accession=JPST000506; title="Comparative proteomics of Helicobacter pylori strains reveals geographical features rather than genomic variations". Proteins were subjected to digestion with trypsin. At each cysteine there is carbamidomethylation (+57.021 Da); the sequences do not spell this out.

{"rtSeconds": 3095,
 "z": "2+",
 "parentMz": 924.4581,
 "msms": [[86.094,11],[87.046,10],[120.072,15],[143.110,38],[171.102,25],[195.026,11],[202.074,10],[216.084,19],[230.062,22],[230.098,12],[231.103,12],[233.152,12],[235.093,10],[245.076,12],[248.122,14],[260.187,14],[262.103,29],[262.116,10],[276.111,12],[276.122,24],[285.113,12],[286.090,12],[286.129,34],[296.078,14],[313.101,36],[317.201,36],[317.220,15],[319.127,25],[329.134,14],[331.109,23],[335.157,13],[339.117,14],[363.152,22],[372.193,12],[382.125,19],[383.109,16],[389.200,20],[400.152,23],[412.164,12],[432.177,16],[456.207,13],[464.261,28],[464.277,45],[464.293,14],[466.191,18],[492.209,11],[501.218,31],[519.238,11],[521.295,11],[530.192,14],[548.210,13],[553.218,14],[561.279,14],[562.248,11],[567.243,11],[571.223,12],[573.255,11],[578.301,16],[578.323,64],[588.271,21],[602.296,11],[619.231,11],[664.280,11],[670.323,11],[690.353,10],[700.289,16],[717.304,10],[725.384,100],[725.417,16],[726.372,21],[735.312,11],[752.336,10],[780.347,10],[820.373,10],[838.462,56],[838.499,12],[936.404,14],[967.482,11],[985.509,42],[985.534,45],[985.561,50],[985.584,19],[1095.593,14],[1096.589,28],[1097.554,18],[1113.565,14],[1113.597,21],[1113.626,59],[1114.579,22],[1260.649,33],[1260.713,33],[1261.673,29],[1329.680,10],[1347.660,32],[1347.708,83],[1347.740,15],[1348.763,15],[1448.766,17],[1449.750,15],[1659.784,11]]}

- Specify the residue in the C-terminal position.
  Lysine, K.

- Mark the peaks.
  - y(6), 725.384
- y(11), 1347.708
- y(5), 578.323
- y(8), 985.561
- b(3), 286.129
- y(10), 1260.649
- b(5), 501.218
- y(10)+i, 1261.673
- y(9)-NH3, 1096.589
- b(6), 588.271
- y(9), 1113.597
- y(12), 1448.766
- y(3), 317.220
- y(12)+i, 1449.750
- y(4), 464.293
- y(2), 260.187
- y(5)-NH3, 561.279
- b(6)-NH3, 571.223
- y(7), 838.499
- y(14)-H2O, 1659.784
- b(7), 735.312
- immonium L/I, 86.094
- y(11)-H2O, 1329.680
- b(7)-H2O, 717.304

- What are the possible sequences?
  AVDNTSFQFLFNFGLK (high, 99%)

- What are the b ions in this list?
  b3, b5, b6 and b7.

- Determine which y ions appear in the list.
  y2, y3, y4, y5, y6, y7, y8, y9, y10, y11 and y12.

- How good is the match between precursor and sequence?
  With a calculated m/z of 924.4700, the error comes to -12.8 ppm.

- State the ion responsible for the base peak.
  m/z 725.384 is y(6): the last 6 residues (FNFGLK), charge 1+.